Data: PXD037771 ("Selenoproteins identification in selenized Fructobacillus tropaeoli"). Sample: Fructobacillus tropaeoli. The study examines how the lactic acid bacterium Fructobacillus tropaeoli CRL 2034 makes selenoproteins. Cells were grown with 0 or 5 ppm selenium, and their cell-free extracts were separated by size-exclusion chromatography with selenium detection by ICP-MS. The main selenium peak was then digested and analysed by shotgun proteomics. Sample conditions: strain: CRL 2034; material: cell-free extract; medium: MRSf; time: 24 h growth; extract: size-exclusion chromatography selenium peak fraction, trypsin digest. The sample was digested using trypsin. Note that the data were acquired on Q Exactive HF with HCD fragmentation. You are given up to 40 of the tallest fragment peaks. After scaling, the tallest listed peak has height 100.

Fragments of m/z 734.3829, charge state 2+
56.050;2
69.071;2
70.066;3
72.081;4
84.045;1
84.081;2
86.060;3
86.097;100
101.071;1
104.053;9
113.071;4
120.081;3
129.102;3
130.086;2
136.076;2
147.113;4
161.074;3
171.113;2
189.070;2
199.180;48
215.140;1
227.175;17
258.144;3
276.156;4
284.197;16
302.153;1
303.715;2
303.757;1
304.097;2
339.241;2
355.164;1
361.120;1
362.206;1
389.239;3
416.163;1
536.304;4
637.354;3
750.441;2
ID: ILGMGDMLTFIEK
P(correct): 0.99
Could also be: none
Calculated mass: 1466.7513 Da | Backbone bonds with an ion: 8 of 12 | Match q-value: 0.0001 | Protein: Signal recognition particle protein (ffh, A0ABN9YNE9) | Order taken from the database: M4-M7
Peak labels:
56.050;2 ?
69.071;2 ?
70.066;3 ?
72.081;4 ?
84.045;1 imm(E-H2O)
84.081;2 imm(K-NH3)
86.060;3 ?
86.097;100 imm(L/I)
101.071;1 ?
104.053;9 imm(M)
113.071;4 ?
120.081;3 imm(F)
129.102;3 y1-H2O+
130.086;2 y1-NH3+
136.076;2 ?
147.113;4 y1+
161.074;3 internal GM-CO
171.113;2 internal LG
189.070;2 internal GM
199.180;48 a2+
215.140;1 internal LT
227.175;17 b2+
258.144;3 y2-H2O+
276.156;4 y2+
284.197;16 b3+
302.153;1 internal LGM
303.715;2 ?
303.757;1 ?
304.097;2 internal MGD
339.241;2 ?
355.164;1 ?
361.120;1 internal GMGD
362.206;1 internal LTF
389.239;3 y3+
416.163;1 ?
536.304;4 y4+
637.354;3 y5+
750.441;2 y6+